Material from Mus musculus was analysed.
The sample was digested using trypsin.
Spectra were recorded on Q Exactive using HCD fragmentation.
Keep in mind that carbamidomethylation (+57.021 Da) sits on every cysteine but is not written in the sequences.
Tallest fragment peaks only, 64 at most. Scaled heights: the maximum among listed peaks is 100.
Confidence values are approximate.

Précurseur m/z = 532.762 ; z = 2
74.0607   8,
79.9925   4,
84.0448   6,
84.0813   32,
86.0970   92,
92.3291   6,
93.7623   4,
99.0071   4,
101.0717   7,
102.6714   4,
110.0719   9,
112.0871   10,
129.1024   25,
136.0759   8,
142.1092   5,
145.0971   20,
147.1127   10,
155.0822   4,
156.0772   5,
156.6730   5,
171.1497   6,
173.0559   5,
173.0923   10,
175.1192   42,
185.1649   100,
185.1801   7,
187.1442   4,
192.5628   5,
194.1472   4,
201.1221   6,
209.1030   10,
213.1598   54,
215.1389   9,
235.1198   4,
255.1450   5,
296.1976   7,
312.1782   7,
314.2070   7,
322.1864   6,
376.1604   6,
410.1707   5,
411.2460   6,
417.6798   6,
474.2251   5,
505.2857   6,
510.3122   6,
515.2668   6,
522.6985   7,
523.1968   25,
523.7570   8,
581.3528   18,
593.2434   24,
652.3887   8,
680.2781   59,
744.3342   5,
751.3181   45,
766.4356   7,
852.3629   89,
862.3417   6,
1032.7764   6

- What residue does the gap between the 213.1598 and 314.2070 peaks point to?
  The match is threonine (T): gap 101.0472, residue mass 101.0477.

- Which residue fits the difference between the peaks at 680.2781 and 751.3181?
  Subtraction gives 71.0400, which matches the residue mass of alanine (A) (71.0371).

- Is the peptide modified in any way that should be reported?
  No reportable modification.

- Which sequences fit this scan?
  VLTASGNSCR
Conf.: 99%

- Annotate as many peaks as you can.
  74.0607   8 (imm. T),
79.9925   4 (n/a),
84.0448   6 (n/a),
84.0813   32 (n/a),
86.0970   92 (imm. L/I),
92.3291   6 (n/a),
93.7623   4 (n/a),
99.0071   4 (n/a),
101.0717   7 (n/a),
102.6714   4 (n/a),
110.0719   9 (n/a),
112.0871   10 (imm. R-NH3),
129.1024   25 (n/a),
136.0759   8 (n/a),
142.1092   5 (n/a),
145.0971   20 (internal-TA-CO),
147.1127   10 (n/a),
155.0822   4 (internal-TA-H2O),
156.0772   5 (n/a),
156.6730   5 (n/a),
171.1497   6 (n/a),
173.0559   5 (n/a),
173.0923   10 (internal-TA),
175.1192   42 (y1+),
185.1649   100 (a2+),
185.1801   7 (n/a),
187.1442   4 (internal-LT-CO),
192.5628   5 (n/a),
194.1472   4 (n/a),
201.1221   6 (n/a),
209.1030   10 (n/a),
213.1598   54 (b2+),
215.1389   9 (internal-LT),
235.1198   4 (n/a),
255.1450   5 (n/a),
296.1976   7 (b3-H2O+),
312.1782   7 (n/a),
314.2070   7 (b3+),
322.1864   6 (n/a),
376.1604   6 (y7++),
410.1707   5 (n/a),
411.2460   6 (n/a),
417.6798   6 (y8-H2O++),
474.2251   5 (y9-H2O++),
505.2857   6 (n/a),
510.3122   6 (n/a),
515.2668   6 (n/a),
522.6985   7 (n/a),
523.1968   25 (n/a),
523.7570   8 (p-H2O++),
581.3528   18 (n/a),
593.2434   24 (y5+),
652.3887   8 (n/a),
680.2781   59 (y6+),
744.3342   5 (n/a),
751.3181   45 (y7+),
766.4356   7 (n/a),
852.3629   89 (y8+),
862.3417   6 (n/a),
1032.7764   6 (n/a)

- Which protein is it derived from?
  THO complex subunit 6 homolog (Thoc6, Q5U4D9), residues 316 to 325.

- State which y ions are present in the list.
  y1, y5, y6, y7 and y8.

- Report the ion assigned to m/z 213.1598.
  m/z 213.1598 is labelled b2+, which refers to the first 2 residues (VL), charge 1+.